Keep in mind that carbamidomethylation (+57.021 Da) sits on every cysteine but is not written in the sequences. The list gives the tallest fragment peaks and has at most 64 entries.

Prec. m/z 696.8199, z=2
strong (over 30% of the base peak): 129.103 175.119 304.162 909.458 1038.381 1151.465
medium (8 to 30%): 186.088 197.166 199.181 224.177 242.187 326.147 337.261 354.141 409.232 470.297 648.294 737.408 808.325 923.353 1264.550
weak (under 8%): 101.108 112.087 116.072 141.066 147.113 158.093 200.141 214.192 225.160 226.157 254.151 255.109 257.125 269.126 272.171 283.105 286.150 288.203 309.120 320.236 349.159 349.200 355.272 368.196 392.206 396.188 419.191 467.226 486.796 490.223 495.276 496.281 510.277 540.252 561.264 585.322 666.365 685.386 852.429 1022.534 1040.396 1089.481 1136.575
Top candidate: KLLDDCSAADER
Estimated confidence: 0.90
Mods: only the fixed ones
Chemical formula: C55H93N17O23S
Precursor error: -7.1 ppm
Cleavages seen: 11 of 11
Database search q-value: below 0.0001
Neutral mass: 1391.625 Da
Stretches of unproven order: none
Fragment annotation:
y1: 175.119
y2: 304.162
y3: 419.191
y4: 490.223
y5: 561.264
y6: 648.294
y7: 808.325
y8: 923.353
y9: 1038.381
y10: 1151.465
y11: 1264.550
b2: 242.187
b3: 355.272
b4: 470.297
b5: 585.322
b10: 1089.481
y1-NH3: 158.093
y2-H2O: 286.150
b2-H2O: 224.177
b2-NH3: 225.160
b3-H2O: 337.261
a1: 101.108
a2: 214.192
imm R-NH3: 112.087

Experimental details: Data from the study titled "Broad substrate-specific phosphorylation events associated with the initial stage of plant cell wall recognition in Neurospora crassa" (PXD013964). Species of origin: Neurospora crassa. Recorded for this sample: strain: FGSC 2489; genotype: wild type; medium: Vogel's salts, pre-grown on 2% sucrose; treatment: cellobiose; dose: 0.5%; time: 2 minute. Cleavage enzyme: trypsin. Mass spectrometer: Q Exactive.